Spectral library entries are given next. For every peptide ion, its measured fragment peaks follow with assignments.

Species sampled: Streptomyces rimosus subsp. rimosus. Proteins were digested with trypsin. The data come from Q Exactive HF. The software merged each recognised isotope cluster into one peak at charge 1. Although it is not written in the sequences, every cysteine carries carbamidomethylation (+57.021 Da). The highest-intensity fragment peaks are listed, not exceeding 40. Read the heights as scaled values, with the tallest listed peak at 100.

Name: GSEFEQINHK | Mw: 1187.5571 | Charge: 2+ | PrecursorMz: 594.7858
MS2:
m=256.09 i=12 (b3-H2O); m=274.10 i=6 (b3); m=277.12 i=4; m=284.17 i=4 (y2); m=310.18 i=3;
m=386.18 i=3; m=398.22 i=7 (y3); m=511.30 i=6 (y4); m=515.20 i=3; m=529.27 i=3;
m=537.31 i=5; m=585.78 i=6 (p-H2O^2); m=622.33 i=4 (y5-NH3); m=639.36 i=9 (y5); m=666.35 i=7;
m=737.38 i=17; m=739.36 i=3; m=751.38 i=3 (y6-NH3); m=754.33 i=7; m=768.40 i=19 (y6);
m=771.34 i=3; m=789.37 i=3; m=825.37 i=3; m=842.39 i=6; m=847.43 i=7;
m=848.42 i=3; m=865.44 i=3; m=905.44 i=4; m=915.47 i=29 (y7); m=917.43 i=5;
m=922.46 i=10; m=972.48 i=2; m=993.50 i=3; m=1026.50 i=10 (y8-H2O); m=1044.51 i=12 (y8);
m=1131.55 i=5 (y9); m=1153.54 i=6; m=1171.55 i=7; m=1188.57 i=100 (p); m=1227.54 i=3
//
Confidence: 0.99

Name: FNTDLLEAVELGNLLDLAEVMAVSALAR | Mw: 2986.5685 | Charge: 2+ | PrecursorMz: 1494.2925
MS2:
m=246.16 i=5 (y2); m=478.19 i=7 (b4); m=517.31 i=23 (y5); m=591.28 i=7 (b5); m=616.38 i=7 (y6);
m=686.34 i=4; m=687.43 i=10; m=704.37 i=4 (b6); m=740.34 i=4; m=757.38 i=5;
m=815.40 i=4 (b7-H2O); m=818.46 i=19 (y8); m=833.40 i=6 (b7); m=886.43 i=4 (b8-H2O); m=887.42 i=10 (b8-NH3);
m=904.44 i=9 (b8); m=917.53 i=12 (y9); m=986.48 i=7 (b9-NH3); m=1003.51 i=6 (b9); m=1046.57 i=18 (y10);
m=1115.54 i=4 (b10-NH3); m=1117.60 i=20 (y11); m=1132.55 i=7 (b10); m=1230.69 i=28 (y12); m=1345.71 i=35 (y13);
m=1458.80 i=35 (y14); m=1571.89 i=16 (y15); m=1685.93 i=26 (y16); m=1742.95 i=100 (y17); m=1856.03 i=46 (y18);
m=1967.08 i=5 (y19-H2O); m=1968.04 i=7 (y19-NH3); m=1985.08 i=34 (y19); m=1987.04 i=8; m=2084.15 i=29 (y20);
m=2086.12 i=4; m=2155.18 i=33 (y21); m=2284.22 i=20 (y22); m=2397.30 i=4 (y23); m=2987.52 i=9
//
Confidence: 0.99

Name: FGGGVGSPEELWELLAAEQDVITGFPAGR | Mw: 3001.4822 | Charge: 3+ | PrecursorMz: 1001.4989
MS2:
m=212.10 i=24; m=244.09 i=11 (internal QD); m=258.11 i=14 (internal EQ); m=383.20 i=18 (y4-NH3); m=400.23 i=100 (y4);
m=426.25 i=18; m=456.17 i=16; m=544.25 i=13 (b7-H2O); m=547.30 i=21 (y5); m=562.26 i=14 (b7);
m=569.26 i=27; m=575.28 i=19; m=604.32 i=54 (y6); m=614.28 i=15; m=690.30 i=24;
m=705.37 i=81 (y7); m=715.34 i=11; m=761.34 i=44; m=784.35 i=14 (internal PEELWE); m=818.45 i=59 (y8);
m=834.48 i=13; m=874.43 i=36; m=917.53 i=31; m=945.47 i=47; m=984.52 i=16;
m=1016.50 i=25; m=1030.49 i=32 (b11); m=1032.55 i=39 (y10); m=1087.54 i=22; m=1160.61 i=30 (y11);
m=1259.59 i=32; m=1289.65 i=28 (y12); m=1345.61 i=54 (b13); m=1360.69 i=38 (y13); m=1388.63 i=34;
m=1431.72 i=40 (y14); m=1458.69 i=22 (b14); m=1487.72 i=36; m=1642.81 i=11 (b16); m=1772.90 i=17
//
Confidence: 0.99